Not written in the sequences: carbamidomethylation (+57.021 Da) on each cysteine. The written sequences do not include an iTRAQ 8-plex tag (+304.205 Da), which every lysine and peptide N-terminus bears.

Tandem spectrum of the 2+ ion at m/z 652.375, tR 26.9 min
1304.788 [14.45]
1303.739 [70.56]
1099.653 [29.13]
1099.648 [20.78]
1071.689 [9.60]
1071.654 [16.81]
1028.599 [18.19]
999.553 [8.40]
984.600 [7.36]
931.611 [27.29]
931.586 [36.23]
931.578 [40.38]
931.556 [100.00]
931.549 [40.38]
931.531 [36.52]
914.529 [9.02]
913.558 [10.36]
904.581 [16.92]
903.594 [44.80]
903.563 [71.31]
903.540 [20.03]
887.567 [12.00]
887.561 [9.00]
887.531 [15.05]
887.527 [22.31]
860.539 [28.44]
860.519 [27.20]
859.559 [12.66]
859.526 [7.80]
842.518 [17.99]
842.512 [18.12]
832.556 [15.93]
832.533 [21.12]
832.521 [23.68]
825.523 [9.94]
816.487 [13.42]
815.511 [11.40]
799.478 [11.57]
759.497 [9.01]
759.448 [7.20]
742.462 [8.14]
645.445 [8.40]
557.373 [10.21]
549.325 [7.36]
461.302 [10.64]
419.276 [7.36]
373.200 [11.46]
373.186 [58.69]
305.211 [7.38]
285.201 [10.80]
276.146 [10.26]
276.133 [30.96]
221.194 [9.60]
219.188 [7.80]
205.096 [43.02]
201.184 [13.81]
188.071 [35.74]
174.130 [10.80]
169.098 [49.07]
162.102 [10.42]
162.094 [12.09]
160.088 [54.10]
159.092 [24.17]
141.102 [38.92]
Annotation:
159.092  W immonium
205.096  y1
276.133  y2
305.211  intact tag
373.186  y3
557.373  b2-17
645.445  b3
742.462  b4-17
832.521  a5
842.512  b5-18
860.519  b5
903.563  a6
913.558  b6-18
914.529  b6-17
931.556  b6
1028.599  b7
1071.654  a8
1099.653  b8
1303.739  prec
Proposed sequence: RLANTAPAW
Confidence: very high, 99%
Other candidates: none found
PTMs: only the fixed ones | Formula: C52[13C]7H94N17[15N]O15 | Monoisotopic mass: 1302.7351 Da | Intensity explained: 41% | Backbone bonds with an ion: 5 of 8 | Protein: SWI/SNF-related matrix-associated actin-dependent regulator of chromatin subfamily B member 1 (Smarcb1, Q9Z0H3) | Observed mass: 1302.735 Da

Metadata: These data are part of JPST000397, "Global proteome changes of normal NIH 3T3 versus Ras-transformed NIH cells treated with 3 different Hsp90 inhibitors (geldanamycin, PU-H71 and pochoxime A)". Sample organism: Mus musculus. Enzyme: trypsin. The spectra were recorded on TripleTOF 5600.